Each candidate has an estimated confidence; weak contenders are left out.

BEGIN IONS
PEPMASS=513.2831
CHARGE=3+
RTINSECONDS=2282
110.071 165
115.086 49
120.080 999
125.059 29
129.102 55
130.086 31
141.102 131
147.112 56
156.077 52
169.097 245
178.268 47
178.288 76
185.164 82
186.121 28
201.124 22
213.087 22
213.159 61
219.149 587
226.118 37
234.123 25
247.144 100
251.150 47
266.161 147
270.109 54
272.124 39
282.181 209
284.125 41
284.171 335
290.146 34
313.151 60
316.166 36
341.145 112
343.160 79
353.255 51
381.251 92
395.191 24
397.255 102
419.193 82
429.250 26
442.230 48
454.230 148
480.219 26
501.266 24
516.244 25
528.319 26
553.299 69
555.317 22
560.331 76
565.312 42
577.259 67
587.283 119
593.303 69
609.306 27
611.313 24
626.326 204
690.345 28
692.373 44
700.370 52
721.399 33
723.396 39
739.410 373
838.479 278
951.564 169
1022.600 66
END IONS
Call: FVGDPALVLNDIHK
Conf.: almost certain
Lower-ranked matches: none in contention
Modified residues: none | Chemical formula: C71H112N18O20 | Calculated mass: 1536.8300 Da | Intensity explained: 81% | Backbone bonds with an ion: 10 of 13 | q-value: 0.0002 | Source protein: Dystroglycan 1 (DAG1, Q14118) | Protein positions: 612-625 | Precursor neutral mass: 1536.827 Da
Annotated peaks:
147.11: y1 +K
284.17: y2 +H
397.26: y3 +I
626.33: y5 +ND
739.41: y6 +L
838.48: y7 +V
951.56: y8 +L
1022.60: y9 +A
560.33: y10^2+ +P
247.14: b2 +FV
419.19: b4 +GD
516.24: b5 +P
587.28: b6 +A
700.37: b7 +L
129.10: y1-H2O
130.09: y1-NH3
266.16: y2-H2O
721.40: y6-H2O
219.15: a2
141.10: int PA-CO
169.10: int PA
185.16: int LV-CO
213.09: int DP
213.16: int LV
251.15: int IH
270.11: int GDP
272.12: int VGD
282.18: int PAL
284.13: int DPA
341.15: int GDPA
343.16: int LND
381.25: int PALV
442.23: int VLND
480.22: int NDIH
110.07: H immonium
120.08: F immonium

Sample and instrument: The sample derives from Homo sapiens. Sample details: material: conditioned medium; strain: follower subpopulation. The protease used was trypsin. Instrument: Thermo Orbitrap Fusion Lumos Tribrid; fragmentation: HCD.